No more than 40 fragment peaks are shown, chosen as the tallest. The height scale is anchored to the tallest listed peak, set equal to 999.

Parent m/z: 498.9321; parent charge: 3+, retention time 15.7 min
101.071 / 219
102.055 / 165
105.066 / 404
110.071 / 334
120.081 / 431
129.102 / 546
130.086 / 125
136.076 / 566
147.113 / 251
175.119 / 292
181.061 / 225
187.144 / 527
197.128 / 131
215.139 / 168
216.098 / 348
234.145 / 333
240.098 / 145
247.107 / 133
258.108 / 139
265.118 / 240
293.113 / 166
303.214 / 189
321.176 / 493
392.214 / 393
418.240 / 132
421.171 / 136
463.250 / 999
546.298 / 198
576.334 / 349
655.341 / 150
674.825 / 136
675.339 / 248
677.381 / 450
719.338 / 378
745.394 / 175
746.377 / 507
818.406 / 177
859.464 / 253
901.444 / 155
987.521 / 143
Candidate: KVEM[Oxidation]ASGVTIAASSK
Est. probability: 99%
Precursor mass error: -1.0 ppm; Bond coverage: 8 of 14; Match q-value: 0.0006; Observed mass: 1493.774 Da; Residues the ladder does not order: K1-G7
Annotation:
| m/z | ion |
|---|---|
| 147.11 | y1 |
| 234.15 | y2 |
| 321.18 | y3 |
| 392.21 | y4 |
| 463.25 | y5 |
| 576.33 | y6 |
| 677.38 | y7 |
| 719.34 | b7 |
| 818.41 | b8 |
| 129.10 | y1-H2O |
| 130.09 | y1-NH3 |
| 675.34 | y14-NH3^2 |
| 655.34 | b7-CH4SO |
| 901.44 | b9-H2O |
| 216.10 | int(ASG) |
| 102.06 | Imm-E |

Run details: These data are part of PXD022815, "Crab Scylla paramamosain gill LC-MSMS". Sampled organism(s): Scylla paramamosain. The enzyme used for digestion was trypsin. Setup: Orbitrap Fusion Lumos, HCD.